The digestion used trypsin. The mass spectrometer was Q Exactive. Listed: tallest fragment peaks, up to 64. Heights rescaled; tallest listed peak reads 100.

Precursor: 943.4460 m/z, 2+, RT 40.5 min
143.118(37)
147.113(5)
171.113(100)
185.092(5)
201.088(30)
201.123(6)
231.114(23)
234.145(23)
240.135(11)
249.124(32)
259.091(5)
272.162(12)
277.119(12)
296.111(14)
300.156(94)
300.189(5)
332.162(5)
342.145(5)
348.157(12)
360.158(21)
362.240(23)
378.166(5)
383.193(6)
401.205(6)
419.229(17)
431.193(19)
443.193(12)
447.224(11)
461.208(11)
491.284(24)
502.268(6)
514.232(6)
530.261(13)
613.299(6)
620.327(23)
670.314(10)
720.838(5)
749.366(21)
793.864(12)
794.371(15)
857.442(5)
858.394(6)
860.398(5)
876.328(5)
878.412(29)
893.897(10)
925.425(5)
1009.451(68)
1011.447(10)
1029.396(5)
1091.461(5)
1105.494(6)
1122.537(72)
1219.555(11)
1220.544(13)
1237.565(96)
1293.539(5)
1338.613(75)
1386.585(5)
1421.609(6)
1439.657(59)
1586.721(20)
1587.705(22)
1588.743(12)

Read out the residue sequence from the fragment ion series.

Precursor record: m/z 943.4460 | charge 2+ | neutral mass 1884.877 Da.

y series | from C-terminus | start H2O + H+ (19.018):
y1 147.113: +128.095 = K
y2 234.145: +87.032 = S
y3 362.240: +128.095 = K
y4 491.284: +129.044 = E
y5 620.327: +129.043 = E
y6 749.366: +129.039 = E
y7 878.412: +129.046 = E
y8 1009.451: +131.039 = M
y9 1122.537: +113.086 = L/I
y10 1237.565: +115.028 = tentatively D
y11 1338.613: +101.048 = T
y12 1439.657: +101.044 = T
y13 1586.721: +147.064 = F
What is left from the last y ion to MH+: 299.16 = a mass that would fit L/I + W

b ions in order from the N-terminus, measured from a proton (1.007):
b2 171.113: +170.106 = a mass that would fit A + V, or G + L/I
b3 300.156: +129.043 = E
b4 447.224: +147.068 = F

What the steps support is <170.106>EFTT<115.028>LMEEEEKSK; they leave the rest open. Each L may be isoleucine.

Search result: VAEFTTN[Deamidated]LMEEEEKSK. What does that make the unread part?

- VA: calculated 170.106, observed 170.106
- N[Deamidated]: calculated 115.027, observed 115.028
Calculated mass 1884.866 Da; observed 1884.877 Da.

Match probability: 0.99
Peak assignments:
b2: 171.113
y10: 1237.565
b3: 300.156
y11: 1338.613
y9: 1122.537
y8: 1009.451
y12: 1439.657
a2: 143.118
internal FT: 249.124
internal AE: 201.088
y7: 878.412
y4: 491.284
y2: 234.145
internal FT-H2O: 231.114
y3: 362.240
y5: 620.327
internal N[Deamidated]LM: 360.158
y6: 749.366
y13: 1586.721
a4: 419.229
y13 2+ iso1: 794.371
y10-NH3: 1220.544
b5-H2O: 530.261
internal EF: 277.119
internal AEF: 348.157
y13 2+: 793.864
a3: 272.162
b4: 447.224
y10-H2O: 1219.555
internal TN[Deamidated]LM: 461.208
y14 2+: 858.394
internal EE: 259.091
b8-NH3: 860.398
y1: 147.113
internal EFT: 378.166